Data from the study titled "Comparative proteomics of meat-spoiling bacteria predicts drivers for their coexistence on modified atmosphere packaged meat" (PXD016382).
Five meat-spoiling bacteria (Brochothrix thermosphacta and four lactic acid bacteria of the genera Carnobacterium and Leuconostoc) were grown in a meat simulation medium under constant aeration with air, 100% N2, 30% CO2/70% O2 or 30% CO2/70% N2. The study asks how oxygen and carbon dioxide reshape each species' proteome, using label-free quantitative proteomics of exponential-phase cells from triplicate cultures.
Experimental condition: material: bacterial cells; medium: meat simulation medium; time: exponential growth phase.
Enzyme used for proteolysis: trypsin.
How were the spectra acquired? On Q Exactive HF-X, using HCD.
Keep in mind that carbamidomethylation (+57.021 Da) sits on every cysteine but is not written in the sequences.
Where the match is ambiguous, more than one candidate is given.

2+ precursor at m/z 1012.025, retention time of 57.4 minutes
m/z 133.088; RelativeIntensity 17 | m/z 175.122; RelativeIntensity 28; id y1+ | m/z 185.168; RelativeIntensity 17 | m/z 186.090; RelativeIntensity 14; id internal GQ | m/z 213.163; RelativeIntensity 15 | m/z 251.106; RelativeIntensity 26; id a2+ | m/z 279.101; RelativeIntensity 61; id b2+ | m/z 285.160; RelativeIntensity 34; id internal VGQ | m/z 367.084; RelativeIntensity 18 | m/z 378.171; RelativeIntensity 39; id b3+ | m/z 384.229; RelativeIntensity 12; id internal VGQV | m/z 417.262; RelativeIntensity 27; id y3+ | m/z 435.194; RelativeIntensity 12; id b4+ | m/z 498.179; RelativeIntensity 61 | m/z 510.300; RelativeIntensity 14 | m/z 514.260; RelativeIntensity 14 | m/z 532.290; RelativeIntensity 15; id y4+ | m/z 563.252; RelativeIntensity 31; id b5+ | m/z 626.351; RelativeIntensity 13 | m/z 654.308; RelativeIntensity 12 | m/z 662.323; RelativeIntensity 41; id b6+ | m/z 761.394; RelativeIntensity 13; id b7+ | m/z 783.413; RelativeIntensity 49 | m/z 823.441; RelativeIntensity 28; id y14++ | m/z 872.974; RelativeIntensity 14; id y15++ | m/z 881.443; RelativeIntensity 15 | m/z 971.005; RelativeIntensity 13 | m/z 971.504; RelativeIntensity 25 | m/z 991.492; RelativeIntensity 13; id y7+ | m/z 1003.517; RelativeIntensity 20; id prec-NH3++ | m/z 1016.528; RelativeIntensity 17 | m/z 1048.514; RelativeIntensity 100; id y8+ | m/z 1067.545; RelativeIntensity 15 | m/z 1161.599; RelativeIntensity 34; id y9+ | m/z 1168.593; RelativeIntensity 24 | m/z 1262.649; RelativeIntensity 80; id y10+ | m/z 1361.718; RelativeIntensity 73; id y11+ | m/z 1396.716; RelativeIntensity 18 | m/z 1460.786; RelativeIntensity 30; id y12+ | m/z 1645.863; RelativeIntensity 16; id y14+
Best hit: DYVGQVVTIGCWLDNKR 99%
PTMs: only the fixed ones | Elemental formula: C89H139N25O27S | Bond coverage: 12 of 16 | Precursor neutral mass: 2022.035 Da